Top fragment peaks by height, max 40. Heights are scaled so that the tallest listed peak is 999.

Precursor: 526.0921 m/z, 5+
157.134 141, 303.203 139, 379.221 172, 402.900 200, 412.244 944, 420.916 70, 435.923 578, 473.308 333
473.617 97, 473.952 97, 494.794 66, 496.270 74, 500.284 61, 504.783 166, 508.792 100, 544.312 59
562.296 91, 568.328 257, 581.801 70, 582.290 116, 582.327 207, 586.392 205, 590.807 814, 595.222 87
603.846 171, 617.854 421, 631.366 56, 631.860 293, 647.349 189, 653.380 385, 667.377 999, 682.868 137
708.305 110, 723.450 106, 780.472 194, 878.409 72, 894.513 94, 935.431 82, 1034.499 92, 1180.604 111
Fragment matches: y3 (303.20) | y5 (473.31) | y6 (586.39) | y7 (723.45) | y8 (780.47) | y9 (894.51) | y10++ (504.78) | y11++ (562.30) | y12 (1180.60) | y12++ (590.81) | y13++ (647.35) | y14++ (682.87) | b9++ (508.79) | b10++ (582.33) | b11++ (631.86) | b12++ (667.38) | y12-H2O++ (581.80) | y12-NH3++ (582.29)
Assignment: AGQRTRFKAFVAIGDNNGHIGLGVK
Posterior probability: 0.99
Molecular formula: C116H188N38O32; Explained intensity: 50%; From protein: Small ribosomal subunit protein uS5 (RpS2, P31009); Organism: Drosophila melanogaster

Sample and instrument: Organism of origin: Drosophila melanogaster. The sample: material: ovary; genotype: transgenic Zucchini-TurboID; treatment: bait: Zucchini-TurboID; extract: streptavidin-enriched biotinylated peptides. Cleavage enzyme: trypsin. Mass spectrometer Orbitrap Eclipse, fragmentation HCD.